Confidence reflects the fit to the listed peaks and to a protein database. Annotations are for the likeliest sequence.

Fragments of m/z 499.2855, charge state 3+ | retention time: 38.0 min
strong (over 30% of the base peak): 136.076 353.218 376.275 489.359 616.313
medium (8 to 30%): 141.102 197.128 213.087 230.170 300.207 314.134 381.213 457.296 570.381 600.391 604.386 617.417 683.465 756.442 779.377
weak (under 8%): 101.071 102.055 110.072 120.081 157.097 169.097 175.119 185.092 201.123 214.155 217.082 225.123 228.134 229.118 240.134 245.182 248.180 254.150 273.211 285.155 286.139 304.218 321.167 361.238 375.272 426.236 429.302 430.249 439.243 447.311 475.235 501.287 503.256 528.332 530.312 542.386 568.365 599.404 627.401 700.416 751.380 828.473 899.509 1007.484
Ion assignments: imm(E) (102.055), imm(Y) (136.076), int. LD-CO (201.123), int. LD (229.118), intact tag (230.170), y2++ (245.182), y1 (376.275), b2 (430.249), y2 (489.359), b3 (501.287), y3 (604.386), b4 (616.313), a5 (751.380), b5 (779.377), b7 (1007.484)
Possible identities:
1) (tmt)-EAADYLDIK(tmt): 99%
Mods: a TMT 6/10/11-plex tag on the N-terminus and a TMT 6/10/11-plex tag on K9
Calculated mass: 1494.8336 Da
Share of listed intensity explained: 50%
Bond coverage: 7 of 8
Species: Oceanidesulfovibrio marinus
Observed mass: 1494.835 Da
Order not shown by the fragments: E1-A2

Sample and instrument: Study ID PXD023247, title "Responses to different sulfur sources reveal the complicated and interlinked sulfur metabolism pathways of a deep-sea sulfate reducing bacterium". organism=Oceanidesulfovibrio marinus. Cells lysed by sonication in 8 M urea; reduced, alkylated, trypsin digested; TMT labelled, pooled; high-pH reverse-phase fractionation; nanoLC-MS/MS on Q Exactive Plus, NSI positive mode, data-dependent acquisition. Recorded for this sample: run type: fraction series; strain: CS1; material: cells. Protease: trypsin. Spectra from Q Exactive Plus, fragmentation method HCD.